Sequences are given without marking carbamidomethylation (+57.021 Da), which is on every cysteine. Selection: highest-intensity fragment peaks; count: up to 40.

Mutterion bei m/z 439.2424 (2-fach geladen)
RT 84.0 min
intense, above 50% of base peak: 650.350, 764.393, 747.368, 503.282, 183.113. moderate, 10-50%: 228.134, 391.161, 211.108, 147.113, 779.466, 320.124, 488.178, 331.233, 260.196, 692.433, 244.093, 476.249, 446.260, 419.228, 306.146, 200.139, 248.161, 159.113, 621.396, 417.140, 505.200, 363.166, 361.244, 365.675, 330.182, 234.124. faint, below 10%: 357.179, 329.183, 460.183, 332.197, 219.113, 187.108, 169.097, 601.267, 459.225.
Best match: INFGDAIK
Confidence in the match: tentative, 50%
Could also be: LNFGDAIK (tentative, 50%)
The I/L forms fit the peaks equally well.
Observed mass: 876.470 Da
Assigned peaks (top candidate):
y_1 147.113
a_2 200.139
b_2-NH3 211.108
b_2 228.134
internal GDA 244.093
y_2 260.196
internal FGD 320.124
y_3 331.233
internal GDAI 357.179
internal FGDA 391.161
y_4 446.260
y_5 503.282
b_6-NH3 601.267
y_6 650.350
y_7-NH3 747.368
y_7 764.393
Apparently also in the isolation window: VSAFLITK (2+), giving b_2 187.108, y_2 248.161, y_3 361.244, y_5 621.396, y_6 692.433, y_7 779.466

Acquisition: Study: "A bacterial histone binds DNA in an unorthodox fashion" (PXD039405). Sample details: organism: Bdellovibrio bacteriovorus; material: cells; extract: whole cell extract; method: Q Exactive, HCD, 120 min gradient. Digestion of the proteins employed trypsin. Precursor fragmentation: HCD.